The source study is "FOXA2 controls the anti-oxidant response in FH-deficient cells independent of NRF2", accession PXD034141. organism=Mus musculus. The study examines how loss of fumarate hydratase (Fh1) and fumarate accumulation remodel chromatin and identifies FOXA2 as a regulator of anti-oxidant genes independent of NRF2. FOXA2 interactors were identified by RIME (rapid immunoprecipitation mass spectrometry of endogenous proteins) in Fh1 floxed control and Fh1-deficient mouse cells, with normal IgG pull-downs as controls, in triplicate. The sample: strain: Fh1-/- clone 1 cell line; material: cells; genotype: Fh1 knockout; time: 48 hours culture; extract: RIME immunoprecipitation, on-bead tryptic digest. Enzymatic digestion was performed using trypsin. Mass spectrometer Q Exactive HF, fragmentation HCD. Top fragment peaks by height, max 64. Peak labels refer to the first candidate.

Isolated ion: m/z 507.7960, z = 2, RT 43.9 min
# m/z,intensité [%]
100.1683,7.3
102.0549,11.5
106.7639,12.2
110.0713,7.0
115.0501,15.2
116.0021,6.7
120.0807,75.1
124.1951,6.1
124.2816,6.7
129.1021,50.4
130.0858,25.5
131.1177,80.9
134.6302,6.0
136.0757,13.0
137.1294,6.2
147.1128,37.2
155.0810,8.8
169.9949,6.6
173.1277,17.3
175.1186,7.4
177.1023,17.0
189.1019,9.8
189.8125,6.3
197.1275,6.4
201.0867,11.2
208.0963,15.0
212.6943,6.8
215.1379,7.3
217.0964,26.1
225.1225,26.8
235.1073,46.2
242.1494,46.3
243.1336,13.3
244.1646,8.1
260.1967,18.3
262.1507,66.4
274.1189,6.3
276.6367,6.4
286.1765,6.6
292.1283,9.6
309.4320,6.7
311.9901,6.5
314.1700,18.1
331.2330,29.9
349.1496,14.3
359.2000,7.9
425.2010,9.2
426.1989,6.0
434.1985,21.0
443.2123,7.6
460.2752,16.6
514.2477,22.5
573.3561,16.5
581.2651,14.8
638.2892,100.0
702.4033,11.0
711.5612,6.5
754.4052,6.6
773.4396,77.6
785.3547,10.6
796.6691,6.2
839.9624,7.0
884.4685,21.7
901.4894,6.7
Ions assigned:
- 147.11: y(1)
- 260.20: y(2)
- 331.23: y(3)
- 460.28: y(4)
- 573.36: y(5)
- 702.40: y(6)
- 773.44: y(7)
- 901.49: y(8)
- 242.15: b(2)
- 129.10: y(1)-H2O
- 130.09: y(1)-NH3
- 884.47: y(8)-NH3
- 225.12: b(2)-NH3
- 425.20: b(4)-NH3
- 314.17: int(AEI)
- 443.21: int(AEIE)
- 102.05: immonium E
Hits:
1. LQAEIEALK [99%]
PTMs: none | Chemical formula: C45H79N11O15 | Calculated mass: 1013.5757 Da | Mass error: +1.7 ppm | Intensity explained: 35% | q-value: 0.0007 | Protein: Keratin, type II cytoskeletal 8 (Krt8, P11679) | Residues: 323-331 | Species: Mus musculus | Stretches of unproven order: none